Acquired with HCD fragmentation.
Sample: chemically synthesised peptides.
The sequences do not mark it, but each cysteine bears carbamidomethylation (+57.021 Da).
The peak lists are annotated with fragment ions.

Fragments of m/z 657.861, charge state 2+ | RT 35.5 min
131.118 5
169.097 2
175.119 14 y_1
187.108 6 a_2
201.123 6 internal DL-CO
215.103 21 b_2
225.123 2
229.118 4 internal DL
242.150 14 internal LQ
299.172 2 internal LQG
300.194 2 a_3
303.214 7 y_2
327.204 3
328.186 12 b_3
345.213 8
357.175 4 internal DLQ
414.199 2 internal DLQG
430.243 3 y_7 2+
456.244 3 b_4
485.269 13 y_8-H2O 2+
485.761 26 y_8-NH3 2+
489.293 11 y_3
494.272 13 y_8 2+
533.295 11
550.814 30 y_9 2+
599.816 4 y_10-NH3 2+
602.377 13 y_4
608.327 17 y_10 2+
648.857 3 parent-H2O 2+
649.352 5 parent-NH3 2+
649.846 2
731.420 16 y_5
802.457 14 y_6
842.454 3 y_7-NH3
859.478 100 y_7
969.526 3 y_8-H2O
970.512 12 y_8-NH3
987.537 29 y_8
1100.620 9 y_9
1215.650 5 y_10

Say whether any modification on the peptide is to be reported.
Negative.

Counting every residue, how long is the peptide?
It has 11 residues.

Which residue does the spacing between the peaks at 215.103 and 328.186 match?
Here the gap is 113.083, a match for leucine or isoleucine (L/I) with its residue mass of 113.084.

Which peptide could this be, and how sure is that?
VDLQGAELWKR (99%)